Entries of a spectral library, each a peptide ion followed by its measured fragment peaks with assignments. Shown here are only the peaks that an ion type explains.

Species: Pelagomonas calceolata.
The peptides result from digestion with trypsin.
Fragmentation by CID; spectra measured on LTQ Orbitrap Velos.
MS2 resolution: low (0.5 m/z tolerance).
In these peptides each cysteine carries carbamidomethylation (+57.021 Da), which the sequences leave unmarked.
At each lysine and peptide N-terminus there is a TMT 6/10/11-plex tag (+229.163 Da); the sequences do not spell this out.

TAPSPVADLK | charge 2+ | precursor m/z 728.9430
303.25	75	a1
331.25	295	b1
358.29	51	y1-H2O
374.33	139	a2
376.35	189	y1
384.25	81	b2-H2O
402.31	420	b2
403.25	45	b2 isotope
436.34	33	y6++
489.42	999	y2
490.38	193	y2 isotope
558.45	59	a4
586.40	178	b4
587.57	35	b4 isotope
604.47	136	y3
675.55	184	y4
676.54	54	y4 isotope
754.52	46	a6
774.57	28	y5
782.56	74	b6
783.53	30	b6 isotope
853.61	85	b7
871.66	265	y6
872.65	103	y6 isotope
950.61	34	b8-H2O
958.69	65	y7
959.87	35	y7 isotope
968.60	625	b8
969.59	272	b8 isotope
1037.74	39	y8-H2O
1055.72	680	y8
1056.71	329	y8 isotope
1081.73	63	b9
1082.65	25	b9 isotope
1126.73	159	y9
1127.75	82	y9 isotope
ID confidence: very strong